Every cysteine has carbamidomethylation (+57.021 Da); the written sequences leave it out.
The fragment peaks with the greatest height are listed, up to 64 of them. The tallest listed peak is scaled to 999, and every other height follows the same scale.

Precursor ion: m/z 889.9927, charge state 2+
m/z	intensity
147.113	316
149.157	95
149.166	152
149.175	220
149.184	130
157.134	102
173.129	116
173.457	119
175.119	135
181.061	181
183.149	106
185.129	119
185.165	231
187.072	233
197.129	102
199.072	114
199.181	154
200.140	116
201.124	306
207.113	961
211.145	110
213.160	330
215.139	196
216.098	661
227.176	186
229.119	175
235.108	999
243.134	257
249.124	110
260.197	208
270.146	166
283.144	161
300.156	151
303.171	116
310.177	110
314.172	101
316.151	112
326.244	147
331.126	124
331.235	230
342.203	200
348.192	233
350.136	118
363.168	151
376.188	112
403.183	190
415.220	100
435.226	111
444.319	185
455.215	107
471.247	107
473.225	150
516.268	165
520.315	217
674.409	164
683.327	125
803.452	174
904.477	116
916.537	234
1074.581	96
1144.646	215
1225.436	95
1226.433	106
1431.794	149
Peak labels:
| m/z | ion |
|---|---|
| 147.113 | y1+ |
| 260.197 | y2+ |
| 331.235 | y3+ |
| 444.319 | y4+ |
| 674.409 | y6+ |
| 803.452 | y7+ |
| 916.537 | y8+ |
| 1144.646 | y10+ |
| 1431.794 | y13+ |
| 235.108 | b2+ |
| 348.192 | b3+ |
| 435.226 | b4+ |
| 207.113 | a2+ |
| 314.172 | internal EIA |
| 316.151 | internal SLD |
| 342.203 | internal LDI |
| 403.183 | internal SSLD |
| 415.220 | internal TEIA |
| 471.247 | internal DILE |
| 473.225 | internal LETE |
Ranked matches:
#1 AYISSLDILETEIAIK [0.99]
Modifications: none; Chemical formula: C81H135N17O27; Mass error: -0.3 ppm; Explained intensity: 42%; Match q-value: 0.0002; Source protein: Aspartate--ammonia ligase (asnA, P58824); Position in protein: 2-17; Order taken from the database: A1-Y2, S5-L6, D7-I8, T11-E12

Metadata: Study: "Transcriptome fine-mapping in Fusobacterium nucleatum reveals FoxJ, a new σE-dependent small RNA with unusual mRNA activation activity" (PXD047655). Taxonomy: Fusobacterium nucleatum subsp. nucleatum ATCC 23726. The sample: strain: ATCC 23726; material: cells; genome: NZ_CP028109.1. Protease used: trypsin. The measurements used Orbitrap Fusion as the mass spectrometer and HCD for fragmentation.